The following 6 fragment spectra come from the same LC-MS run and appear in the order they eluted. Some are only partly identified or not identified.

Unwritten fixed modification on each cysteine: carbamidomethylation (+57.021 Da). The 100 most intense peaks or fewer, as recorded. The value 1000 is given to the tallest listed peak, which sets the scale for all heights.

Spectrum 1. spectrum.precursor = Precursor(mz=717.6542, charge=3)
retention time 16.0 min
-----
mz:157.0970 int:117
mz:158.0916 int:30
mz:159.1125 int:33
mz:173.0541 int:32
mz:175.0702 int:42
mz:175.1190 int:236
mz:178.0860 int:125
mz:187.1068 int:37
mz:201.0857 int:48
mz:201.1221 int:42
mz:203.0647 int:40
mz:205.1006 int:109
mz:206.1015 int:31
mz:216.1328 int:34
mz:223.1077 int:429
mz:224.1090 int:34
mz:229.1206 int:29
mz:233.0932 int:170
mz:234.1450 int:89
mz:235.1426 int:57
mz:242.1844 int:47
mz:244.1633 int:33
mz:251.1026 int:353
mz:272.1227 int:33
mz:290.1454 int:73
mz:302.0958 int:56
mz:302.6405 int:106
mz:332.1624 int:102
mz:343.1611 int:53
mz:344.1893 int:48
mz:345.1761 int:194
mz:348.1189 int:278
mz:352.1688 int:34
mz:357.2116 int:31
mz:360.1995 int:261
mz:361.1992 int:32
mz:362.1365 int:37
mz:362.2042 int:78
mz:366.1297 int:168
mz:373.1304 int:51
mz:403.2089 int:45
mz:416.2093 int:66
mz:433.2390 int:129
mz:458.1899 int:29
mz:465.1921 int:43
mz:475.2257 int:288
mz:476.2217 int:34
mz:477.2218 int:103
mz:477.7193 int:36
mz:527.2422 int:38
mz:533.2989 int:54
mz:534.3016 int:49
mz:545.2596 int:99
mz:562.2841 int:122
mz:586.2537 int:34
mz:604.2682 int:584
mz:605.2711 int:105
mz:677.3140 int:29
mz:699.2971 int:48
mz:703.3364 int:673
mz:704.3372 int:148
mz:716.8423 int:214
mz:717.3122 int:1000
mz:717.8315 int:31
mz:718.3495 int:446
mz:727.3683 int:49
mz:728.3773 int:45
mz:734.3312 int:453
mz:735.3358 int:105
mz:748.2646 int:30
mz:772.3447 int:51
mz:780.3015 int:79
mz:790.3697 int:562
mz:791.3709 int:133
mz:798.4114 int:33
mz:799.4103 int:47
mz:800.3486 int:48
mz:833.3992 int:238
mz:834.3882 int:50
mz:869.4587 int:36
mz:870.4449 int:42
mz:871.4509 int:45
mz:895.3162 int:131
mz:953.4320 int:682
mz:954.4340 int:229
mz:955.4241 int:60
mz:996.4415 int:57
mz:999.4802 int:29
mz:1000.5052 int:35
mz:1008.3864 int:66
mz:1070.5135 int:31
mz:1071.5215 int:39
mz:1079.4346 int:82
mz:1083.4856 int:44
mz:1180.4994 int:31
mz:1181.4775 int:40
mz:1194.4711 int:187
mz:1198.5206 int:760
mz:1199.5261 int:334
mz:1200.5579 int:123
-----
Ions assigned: nothing assigned
Plausible peptides: unknown

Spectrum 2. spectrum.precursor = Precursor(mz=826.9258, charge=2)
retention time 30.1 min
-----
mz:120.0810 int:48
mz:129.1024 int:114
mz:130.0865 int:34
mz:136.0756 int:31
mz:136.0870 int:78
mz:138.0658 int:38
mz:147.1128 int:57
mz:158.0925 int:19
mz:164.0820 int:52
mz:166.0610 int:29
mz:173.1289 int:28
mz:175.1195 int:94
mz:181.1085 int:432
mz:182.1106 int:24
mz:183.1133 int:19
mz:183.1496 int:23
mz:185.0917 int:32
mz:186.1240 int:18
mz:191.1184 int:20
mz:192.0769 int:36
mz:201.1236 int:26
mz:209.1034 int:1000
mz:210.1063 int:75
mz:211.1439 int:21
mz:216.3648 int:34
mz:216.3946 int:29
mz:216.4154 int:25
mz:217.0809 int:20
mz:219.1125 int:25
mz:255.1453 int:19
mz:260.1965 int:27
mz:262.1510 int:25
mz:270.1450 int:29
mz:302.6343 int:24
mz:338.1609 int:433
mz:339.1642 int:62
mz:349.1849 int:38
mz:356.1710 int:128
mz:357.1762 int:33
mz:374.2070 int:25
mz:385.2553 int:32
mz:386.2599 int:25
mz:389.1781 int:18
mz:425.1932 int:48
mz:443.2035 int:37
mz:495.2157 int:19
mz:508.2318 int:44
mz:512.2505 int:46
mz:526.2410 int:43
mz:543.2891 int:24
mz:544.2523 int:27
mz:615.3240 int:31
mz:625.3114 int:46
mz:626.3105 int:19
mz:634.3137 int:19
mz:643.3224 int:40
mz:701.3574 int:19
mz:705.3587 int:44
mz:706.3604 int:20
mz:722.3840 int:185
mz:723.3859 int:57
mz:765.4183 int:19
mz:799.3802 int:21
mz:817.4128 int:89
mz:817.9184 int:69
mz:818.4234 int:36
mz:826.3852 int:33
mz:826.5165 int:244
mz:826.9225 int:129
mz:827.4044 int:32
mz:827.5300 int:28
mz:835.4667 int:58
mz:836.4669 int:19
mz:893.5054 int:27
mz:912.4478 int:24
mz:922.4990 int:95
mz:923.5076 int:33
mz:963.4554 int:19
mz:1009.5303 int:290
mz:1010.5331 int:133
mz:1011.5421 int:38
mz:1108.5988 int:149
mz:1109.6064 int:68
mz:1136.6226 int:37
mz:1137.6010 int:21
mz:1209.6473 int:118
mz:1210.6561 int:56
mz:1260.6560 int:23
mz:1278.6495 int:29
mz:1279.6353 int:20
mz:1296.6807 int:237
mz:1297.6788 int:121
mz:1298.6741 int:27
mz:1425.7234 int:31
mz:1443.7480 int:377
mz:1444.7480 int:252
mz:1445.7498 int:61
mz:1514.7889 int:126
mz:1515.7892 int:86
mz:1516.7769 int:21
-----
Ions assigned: 175.1195 = y1 +R, 262.1510 = y2 +S, 349.1849 = y3 +S, 512.2505 = y4 +Y, 722.3840 = y6 +PI, 835.4667 = y7 +L, 922.4990 = y8 +S, 1009.5303 = y9 +S, 1108.5988 = y10 +V, 1209.6473 = y11 +T, 1296.6807 = y12 +S, 1443.7480 = y13 +F, 1514.7889 = y14 +A, 209.1034 = b2 +HA, 356.1710 = b3 +F, 443.2035 = b4 +S, 544.2523 = b5 +T, 643.3224 = b6 +V, 158.0925 = y1-NH3, 495.2157 = y4-NH3, 705.3587 = y6-NH3, 338.1609 = b3-H2O, 425.1932 = b4-H2O, 526.2410 = b5-H2O, 625.3114 = b6-H2O, 799.3802 = b8-H2O, 181.1085 = a2, 615.3240 = a6, 817.4128 = p-H2O(2+), 173.1289 = TV-CO internal, 183.1133 = TV-H2O internal, 183.1496 = LP-CO internal, 191.1184 = AF-CO internal, 201.1236 = TV internal, 211.1439 = LP internal, 219.1125 = AF internal, 374.2070 = PIY internal, 120.0810 = F immonium, 136.0756 = Y immonium, 182.1106 = a2 M+1, 210.1063 = b2 M+1, 339.1642 = b3-H2O M+1, 357.1762 = b3 M+1, 626.3105 = b6-H2O M+1, 706.3604 = y6-NH3 M+1, 723.3859 = y6 M+1, 817.9184 = p-H2O(2+) M+1, 818.4234 = p-H2O(2+) M+2, 836.4669 = y7 M+1, 923.5076 = y8 M+1, 1010.5331 = y9 M+1, 1011.5421 = y9 M+2, 1109.6064 = y10 M+1, 1210.6561 = y11 M+1, 1297.6788 = y12 M+1, 1298.6741 = y12 M+2, 1444.7480 = y13 M+1, 1445.7498 = y13 M+2, 1515.7892 = y14 M+1
Plausible peptides:
- HAFSTVSSLPIYSSR as its M+1 isotope (prob. 99%)
Elemental formula: C74H114N20O23

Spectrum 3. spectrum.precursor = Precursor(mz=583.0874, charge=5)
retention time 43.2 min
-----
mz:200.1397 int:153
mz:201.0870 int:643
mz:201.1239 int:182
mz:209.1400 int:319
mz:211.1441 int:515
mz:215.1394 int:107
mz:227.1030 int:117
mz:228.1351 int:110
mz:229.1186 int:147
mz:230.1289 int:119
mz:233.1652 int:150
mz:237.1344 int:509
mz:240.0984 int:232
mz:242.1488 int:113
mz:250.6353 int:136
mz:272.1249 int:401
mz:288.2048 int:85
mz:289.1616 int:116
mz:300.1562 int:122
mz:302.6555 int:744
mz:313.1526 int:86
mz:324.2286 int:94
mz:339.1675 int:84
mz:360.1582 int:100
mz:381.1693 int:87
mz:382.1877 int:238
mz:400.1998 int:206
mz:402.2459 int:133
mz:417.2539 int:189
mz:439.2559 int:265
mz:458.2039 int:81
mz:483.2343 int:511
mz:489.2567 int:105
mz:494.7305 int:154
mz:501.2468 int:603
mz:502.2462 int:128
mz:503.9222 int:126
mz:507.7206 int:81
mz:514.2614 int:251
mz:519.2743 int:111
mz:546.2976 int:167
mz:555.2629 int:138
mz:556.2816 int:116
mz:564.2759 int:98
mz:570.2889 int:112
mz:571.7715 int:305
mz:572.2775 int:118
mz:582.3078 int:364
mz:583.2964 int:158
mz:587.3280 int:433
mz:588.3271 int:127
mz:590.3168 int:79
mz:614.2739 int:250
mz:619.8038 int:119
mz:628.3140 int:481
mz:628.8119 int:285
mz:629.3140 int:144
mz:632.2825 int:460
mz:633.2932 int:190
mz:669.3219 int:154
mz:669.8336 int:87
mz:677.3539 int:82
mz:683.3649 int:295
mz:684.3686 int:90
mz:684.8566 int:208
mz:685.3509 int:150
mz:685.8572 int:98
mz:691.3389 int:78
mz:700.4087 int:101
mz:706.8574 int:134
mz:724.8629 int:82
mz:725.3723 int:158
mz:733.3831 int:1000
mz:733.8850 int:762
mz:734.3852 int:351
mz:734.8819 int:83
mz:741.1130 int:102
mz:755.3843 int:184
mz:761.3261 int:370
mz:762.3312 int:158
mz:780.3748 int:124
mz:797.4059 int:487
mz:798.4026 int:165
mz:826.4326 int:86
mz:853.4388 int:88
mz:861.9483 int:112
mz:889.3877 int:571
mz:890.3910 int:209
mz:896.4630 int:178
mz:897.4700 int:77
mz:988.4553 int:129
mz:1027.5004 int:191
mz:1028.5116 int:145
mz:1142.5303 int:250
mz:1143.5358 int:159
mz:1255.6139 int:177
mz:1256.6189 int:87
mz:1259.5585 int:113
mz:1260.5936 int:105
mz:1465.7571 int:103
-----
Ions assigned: 417.2539 = y3 +NRK, 546.2976 = y4 +E, 683.3649 = y5 +H, 797.4059 = y6 +N, 896.4630 = y7 +V, 1027.5004 = y8 +M, 514.2614 = y8(2+), 1142.5303 = y9 +D, 571.7715 = y9(2+), 1255.6139 = y10 +L, 628.3140 = y10(2+), 684.8566 = y11(2+) +L, 1465.7571 = y12 +P, 733.3831 = y12(2+), 489.2567 = y12(3+), 826.4326 = y13(2+) +W, 861.9483 = y14(2+) +A, 237.1344 = b2 +HV, 400.1998 = b3 +Y, 501.2468 = b4 +T, 632.2825 = b5 +M, 761.3261 = b6 +E, 381.1693 = b6(2+), 889.3877 = b7 +Q, 988.4553 = b8 +V, 494.7305 = b8(2+), 1259.5585 = b11 +AEA, 780.3748 = y6-NH3, 619.8038 = y10-NH3(2+), 724.8629 = y12-NH3(2+), 853.4388 = y14-NH3(2+), 382.1877 = b3-H2O, 483.2343 = b4-H2O, 614.2739 = b5-H2O, 209.1400 = a2, 200.1397 = QV-CO internal, 201.0870 = AE internal, 201.1239 = LD-CO internal, 211.1441 = PL internal, 228.1351 = QV internal, 229.1186 = LD internal, 272.1249 = AEA internal, 300.1562 = VAE internal, 324.2286 = PLL internal, 360.1582 = LDM internal, 439.2559 = PLLD internal, 458.2039 = AEAW internal, 502.2462 = b4 M+1, 572.2775 = y9(2+) M+1, 628.8119 = y10(2+) M+1, 629.3140 = y10(2+) M+2, 684.3686 = y5 M+1, 733.8850 = y12(2+) M+1, 734.3852 = y12(2+) M+2, 734.8819 = y12(2+) M+3, 762.3312 = b6 M+1, 798.4026 = y6 M+1, 890.3910 = b7 M+1, 897.4700 = y7 M+1, 1028.5116 = y8 M+1, 1143.5358 = y9 M+1, 1256.6189 = y10 M+1
Plausible peptides:
- HVYTMEQVAEAWPLLDMVNHENRK as its M+1 isotope (prob. 99%)
Elemental formula: C128H196N36O38S2

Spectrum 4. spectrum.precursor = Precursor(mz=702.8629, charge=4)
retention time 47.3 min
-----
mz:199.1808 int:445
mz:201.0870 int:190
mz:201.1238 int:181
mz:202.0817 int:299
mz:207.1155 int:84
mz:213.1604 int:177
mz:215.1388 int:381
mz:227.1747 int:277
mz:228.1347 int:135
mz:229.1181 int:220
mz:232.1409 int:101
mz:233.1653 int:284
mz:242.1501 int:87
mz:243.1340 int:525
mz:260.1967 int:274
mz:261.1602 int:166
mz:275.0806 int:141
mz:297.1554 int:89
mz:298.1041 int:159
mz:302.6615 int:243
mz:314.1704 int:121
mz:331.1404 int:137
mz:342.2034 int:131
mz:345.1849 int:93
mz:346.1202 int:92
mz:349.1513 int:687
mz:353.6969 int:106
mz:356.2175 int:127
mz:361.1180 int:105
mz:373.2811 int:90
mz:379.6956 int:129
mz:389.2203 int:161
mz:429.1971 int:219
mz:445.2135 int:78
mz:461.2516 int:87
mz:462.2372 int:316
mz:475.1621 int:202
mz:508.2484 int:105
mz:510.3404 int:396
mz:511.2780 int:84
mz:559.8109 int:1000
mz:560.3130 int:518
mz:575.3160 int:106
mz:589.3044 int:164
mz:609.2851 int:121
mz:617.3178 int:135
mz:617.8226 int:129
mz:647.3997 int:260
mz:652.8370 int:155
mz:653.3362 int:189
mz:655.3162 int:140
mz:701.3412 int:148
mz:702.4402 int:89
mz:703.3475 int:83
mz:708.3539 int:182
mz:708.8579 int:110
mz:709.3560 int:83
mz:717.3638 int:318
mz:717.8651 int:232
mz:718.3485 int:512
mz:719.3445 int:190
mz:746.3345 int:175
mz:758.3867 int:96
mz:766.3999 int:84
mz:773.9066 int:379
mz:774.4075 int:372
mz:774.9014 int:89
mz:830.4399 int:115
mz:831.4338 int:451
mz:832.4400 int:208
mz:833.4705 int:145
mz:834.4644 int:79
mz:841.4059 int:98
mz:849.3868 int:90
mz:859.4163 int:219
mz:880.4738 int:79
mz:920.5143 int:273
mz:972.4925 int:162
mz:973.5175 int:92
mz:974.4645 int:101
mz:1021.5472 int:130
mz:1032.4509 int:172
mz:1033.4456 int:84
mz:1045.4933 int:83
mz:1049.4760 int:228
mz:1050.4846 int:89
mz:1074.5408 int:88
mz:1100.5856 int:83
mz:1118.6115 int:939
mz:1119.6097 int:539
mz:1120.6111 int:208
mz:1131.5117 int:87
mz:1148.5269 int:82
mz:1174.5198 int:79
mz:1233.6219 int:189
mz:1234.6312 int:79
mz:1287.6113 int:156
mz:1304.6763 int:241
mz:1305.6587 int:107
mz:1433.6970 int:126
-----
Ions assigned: 260.1967 = y2 +IK, 373.2811 = y3 +I, 510.3404 = y4 +H, 647.3997 = y5 +H, 833.4705 = y6 +W, 920.5143 = y7 +S, 1021.5472 = y8 +T, 511.2780 = y8(2+), 1118.6115 = y9 +P, 559.8109 = y9(2+), 1233.6219 = y10 +D, 617.3178 = y10(2+), 1304.6763 = y11 +A, 652.8370 = y11(2+), 1433.6970 = y12 +E, 717.3638 = y12(2+), 773.9066 = y13(2+) +L, 830.4399 = y14(2+) +L, 202.0817 = b2 +NS, 349.1513 = b3 +F, 462.2372 = b4 +L, 575.3160 = b5 +L, 849.3868 = b7 +NC, 1049.4760 = b9 +AE, 1148.5269 = b10 +V, 1100.5856 = y9-H2O, 708.3539 = y12-H2O(2+), 331.1404 = b3-H2O, 445.2135 = b4-NH3, 1032.4509 = b9-NH3, 1131.5117 = b10-NH3, 199.1808 = LL-CO internal, 201.0870 = AE internal, 201.1238 = EV-CO internal, 213.1604 = VL internal, 215.1388 = LE-CO internal, 227.1747 = LL internal, 228.1347 = LN internal, 229.1181 = EV internal, 233.1653 = FL-CO internal, 243.1340 = LE internal, 261.1602 = FL internal, 275.0806 = NC internal, 314.1704 = LEA internal, 342.2034 = EVL internal, 346.1202 = NCA internal, 356.2175 = LLE internal, 361.1180 = CAE internal, 429.1971 = LEAD internal, 475.1621 = NCAE internal, 746.3345 = PTSWHH internal, 560.3130 = y9(2+) M+1, 617.8226 = y10(2+) M+1, 653.3362 = y11(2+) M+1, 708.8579 = y12-H2O(2+) M+1, 709.3560 = y12-H2O(2+) M+2, 717.8651 = y12(2+) M+1, 774.4075 = y13(2+) M+1, 1033.4456 = b9-NH3 M+1, 1050.4846 = b9 M+1, 1119.6097 = y9 M+1, 1120.6111 = y9 M+2, 1234.6312 = y10 M+1
Plausible peptides:
- NSFLLNCAEVLLEADPTSWHHIIK as its M+1 isotope (prob. 99%)
Elemental formula: C127H195N33O37S

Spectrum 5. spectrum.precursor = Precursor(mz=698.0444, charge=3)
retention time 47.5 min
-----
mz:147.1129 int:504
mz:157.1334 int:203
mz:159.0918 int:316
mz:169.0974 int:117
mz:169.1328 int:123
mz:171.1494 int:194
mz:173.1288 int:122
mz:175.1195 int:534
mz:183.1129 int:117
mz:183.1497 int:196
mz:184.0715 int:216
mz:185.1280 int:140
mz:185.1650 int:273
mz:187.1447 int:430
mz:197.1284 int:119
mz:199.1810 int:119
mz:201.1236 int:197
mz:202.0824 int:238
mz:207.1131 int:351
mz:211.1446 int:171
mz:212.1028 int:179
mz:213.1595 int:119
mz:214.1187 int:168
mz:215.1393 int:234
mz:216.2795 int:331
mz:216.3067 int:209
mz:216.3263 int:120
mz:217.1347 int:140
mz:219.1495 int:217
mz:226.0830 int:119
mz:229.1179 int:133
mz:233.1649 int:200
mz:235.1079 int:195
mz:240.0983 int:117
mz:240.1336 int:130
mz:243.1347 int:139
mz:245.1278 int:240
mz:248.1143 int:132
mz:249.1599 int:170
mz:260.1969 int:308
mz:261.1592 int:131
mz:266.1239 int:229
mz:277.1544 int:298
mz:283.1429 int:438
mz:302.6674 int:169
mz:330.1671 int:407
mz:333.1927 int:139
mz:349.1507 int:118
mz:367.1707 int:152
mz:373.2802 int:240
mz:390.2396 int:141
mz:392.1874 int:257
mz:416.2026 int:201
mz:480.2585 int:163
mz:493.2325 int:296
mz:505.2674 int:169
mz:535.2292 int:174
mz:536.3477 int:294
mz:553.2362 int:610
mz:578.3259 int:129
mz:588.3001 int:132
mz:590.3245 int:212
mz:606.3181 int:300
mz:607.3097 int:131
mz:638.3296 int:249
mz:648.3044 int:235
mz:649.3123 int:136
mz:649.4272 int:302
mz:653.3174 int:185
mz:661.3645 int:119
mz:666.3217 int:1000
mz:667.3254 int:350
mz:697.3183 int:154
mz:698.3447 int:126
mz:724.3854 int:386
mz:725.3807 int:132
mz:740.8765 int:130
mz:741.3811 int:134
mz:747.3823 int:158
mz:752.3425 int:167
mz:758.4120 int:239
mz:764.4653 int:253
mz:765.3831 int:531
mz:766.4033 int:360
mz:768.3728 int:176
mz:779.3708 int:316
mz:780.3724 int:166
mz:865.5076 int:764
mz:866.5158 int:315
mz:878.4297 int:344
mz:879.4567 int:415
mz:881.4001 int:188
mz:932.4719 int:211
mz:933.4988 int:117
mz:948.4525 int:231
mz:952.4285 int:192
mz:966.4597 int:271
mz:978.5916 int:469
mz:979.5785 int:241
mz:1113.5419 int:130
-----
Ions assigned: 147.1129 = y1 +K, 260.1969 = y2 +L, 373.2802 = y3 +L, 187.1447 = y3(2+), 536.3477 = y4 +Y, 649.4272 = y5 +I, 764.4653 = y6 +D, 865.5076 = y7 +T, 978.5916 = y8 +L, 266.1239 = b3 +GAH, 367.1707 = b4 +T, 553.2362 = b6 +GE, 666.3217 = b7 +I, 765.3831 = b8 +V, 966.4597 = b10 +NS, 1113.5419 = b11 +F, 248.1143 = b3-H2O, 535.2292 = b6-H2O, 648.3044 = b7-H2O, 747.3823 = b8-H2O, 948.4525 = b10-H2O, 638.3296 = a7, 330.1671 = LTD internal, 349.1507 = NSF internal, 390.2396 = IYL internal, 493.2325 = TDIY internal, 505.2674 = DIYL internal, 649.3123 = b7-H2O M+1, 667.3254 = b7 M+1, 866.5158 = y7 M+1
Plausible peptides:
- GAHTGEIVNSFLTDIYLLK as its M+1 isotope (prob. 99%)
Elemental formula: C96H151N23O29

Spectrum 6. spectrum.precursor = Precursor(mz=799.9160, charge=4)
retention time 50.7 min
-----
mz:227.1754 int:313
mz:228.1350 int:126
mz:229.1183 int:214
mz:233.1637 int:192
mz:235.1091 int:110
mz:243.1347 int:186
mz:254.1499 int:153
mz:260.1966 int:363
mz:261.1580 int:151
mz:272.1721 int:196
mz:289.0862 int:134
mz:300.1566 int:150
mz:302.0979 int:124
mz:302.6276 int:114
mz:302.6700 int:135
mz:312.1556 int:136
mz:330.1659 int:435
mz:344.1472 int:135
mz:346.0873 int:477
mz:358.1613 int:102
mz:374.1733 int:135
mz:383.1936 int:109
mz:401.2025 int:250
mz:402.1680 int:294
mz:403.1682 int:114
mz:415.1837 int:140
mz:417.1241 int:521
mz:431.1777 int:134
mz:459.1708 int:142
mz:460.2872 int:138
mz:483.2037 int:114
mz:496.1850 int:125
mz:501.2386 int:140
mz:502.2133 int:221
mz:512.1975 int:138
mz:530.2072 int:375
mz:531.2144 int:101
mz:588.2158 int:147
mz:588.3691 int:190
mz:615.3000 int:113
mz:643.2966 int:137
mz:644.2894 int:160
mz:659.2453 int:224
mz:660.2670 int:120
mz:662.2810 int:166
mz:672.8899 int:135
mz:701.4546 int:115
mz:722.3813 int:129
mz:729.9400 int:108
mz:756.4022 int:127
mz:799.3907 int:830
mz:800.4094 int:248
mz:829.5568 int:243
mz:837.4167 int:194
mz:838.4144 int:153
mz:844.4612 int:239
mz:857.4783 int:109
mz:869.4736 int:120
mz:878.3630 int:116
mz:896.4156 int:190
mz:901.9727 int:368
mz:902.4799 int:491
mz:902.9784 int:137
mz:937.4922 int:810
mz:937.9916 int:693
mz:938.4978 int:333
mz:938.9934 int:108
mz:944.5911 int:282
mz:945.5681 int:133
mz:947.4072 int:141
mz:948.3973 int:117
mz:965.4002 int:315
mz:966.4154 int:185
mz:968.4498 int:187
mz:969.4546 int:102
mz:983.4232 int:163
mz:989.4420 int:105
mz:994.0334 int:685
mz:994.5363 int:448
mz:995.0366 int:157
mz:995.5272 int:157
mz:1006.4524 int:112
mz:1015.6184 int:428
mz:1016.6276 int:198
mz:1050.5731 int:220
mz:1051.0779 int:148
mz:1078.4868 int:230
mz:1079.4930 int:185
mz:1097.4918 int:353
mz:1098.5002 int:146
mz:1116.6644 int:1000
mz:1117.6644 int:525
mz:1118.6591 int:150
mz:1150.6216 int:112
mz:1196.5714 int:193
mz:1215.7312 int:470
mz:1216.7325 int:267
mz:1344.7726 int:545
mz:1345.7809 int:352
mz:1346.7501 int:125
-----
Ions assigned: 260.1966 = y2 +LK, 588.3691 = y5 +NTL, 701.4546 = y6 +L, 829.5568 = y7 +K, 1015.6184 = y9 +AD, 1116.6644 = y10 +T, 1215.7312 = y11 +V, 1344.7726 = y12 +E, 672.8899 = y12(2+), 844.4612 = y15(2+) +DDI, 901.9727 = y16(2+) +D, 937.4922 = y17(2+) +A, 994.0334 = y18(2+) +L, 1050.5731 = y19(2+) +I, 330.1659 = b3 +SEI, 401.2025 = b4 +A, 662.2810 = b6 +CT, 983.4232 = b9 +YAS, 312.1556 = b3-H2O, 383.1936 = b4-H2O, 878.3630 = b8-H2O, 965.4002 = b9-H2O, 1078.4868 = b10-H2O, 227.1754 = LI internal, 228.1350 = LN internal, 229.1183 = DI internal, 235.1091 = YA internal, 243.1347 = EI internal, 300.1566 = LAD internal, 302.0979 = ADD internal, 344.1472 = DDI internal, 346.0873 = DDD internal, 358.1613 = DIE internal, 415.1837 = LADD internal, 417.1241 = ADDD internal, 459.1708 = DDDI internal, 496.1850 = ACTY internal, 902.4799 = y16(2+) M+1, 902.9784 = y16(2+) M+2, 937.9916 = y17(2+) M+1, 938.4978 = y17(2+) M+2, 938.9934 = y17(2+) M+3, 994.5363 = y18(2+) M+1, 995.0366 = y18(2+) M+2, 1016.6276 = y9 M+1, 1051.0779 = y19(2+) M+1, 1079.4930 = b10-H2O M+1, 1117.6644 = y10 M+1, 1118.6591 = y10 M+2, 1216.7325 = y11 M+1, 1345.7809 = y12 M+1
Plausible peptides:
- SEIACTYASLILADDDIEVTADKLNTLLK as its M+1 isotope (prob. 99%)
Elemental formula: C139H231N33O50S

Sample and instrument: Organism: Echinococcus multilocularis. Conditions of this sample: material: metacestode vesicle tissue; method: nanoLC C18, Q Exactive, data-dependent label-free. Proteins were digested with trypsin. The fragments were produced by HCD.